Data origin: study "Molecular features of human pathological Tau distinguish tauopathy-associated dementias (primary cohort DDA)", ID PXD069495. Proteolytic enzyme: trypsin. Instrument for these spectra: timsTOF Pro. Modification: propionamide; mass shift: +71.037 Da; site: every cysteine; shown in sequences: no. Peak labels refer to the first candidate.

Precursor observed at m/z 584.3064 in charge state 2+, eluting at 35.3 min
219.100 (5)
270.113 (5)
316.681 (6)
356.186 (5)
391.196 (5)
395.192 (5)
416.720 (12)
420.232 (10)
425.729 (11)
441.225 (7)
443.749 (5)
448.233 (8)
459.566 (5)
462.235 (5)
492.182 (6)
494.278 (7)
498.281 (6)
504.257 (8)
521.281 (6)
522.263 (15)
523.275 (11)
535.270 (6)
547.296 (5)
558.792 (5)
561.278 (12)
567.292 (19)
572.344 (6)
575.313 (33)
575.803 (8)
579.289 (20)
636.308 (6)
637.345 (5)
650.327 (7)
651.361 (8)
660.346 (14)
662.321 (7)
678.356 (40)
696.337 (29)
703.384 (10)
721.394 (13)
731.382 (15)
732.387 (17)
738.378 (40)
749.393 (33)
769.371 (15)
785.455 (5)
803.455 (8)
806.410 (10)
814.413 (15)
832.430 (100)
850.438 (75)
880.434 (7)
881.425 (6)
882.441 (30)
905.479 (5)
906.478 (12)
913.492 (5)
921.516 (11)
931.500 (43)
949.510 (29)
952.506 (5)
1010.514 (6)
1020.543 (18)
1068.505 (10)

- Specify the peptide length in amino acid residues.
  12 residues.

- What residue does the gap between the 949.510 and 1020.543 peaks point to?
  A gap of 71.033 fits alanine (A), residue mass 71.037.

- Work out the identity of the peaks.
  219.100 y2+, 416.720 b9-H2O++, 425.729 b9++, 504.257 b5-H2O+, 522.263 b5+, 561.278 b6-H2O+, 579.289 b6+, 660.346 b7-H2O+, 678.356 b7+, 721.394 a8+, 731.382 b8-H2O+, 749.393 b8+, 832.430 b9-H2O+, 850.438 b9+, 921.516 a10+, 931.500 b10-H2O+, 949.510 b10+, 1020.543 b11+

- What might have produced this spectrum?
  - EGVVHGVATVAE, probability 0.99

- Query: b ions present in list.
  b5, b6, b7, b8, b9, b10 and b11.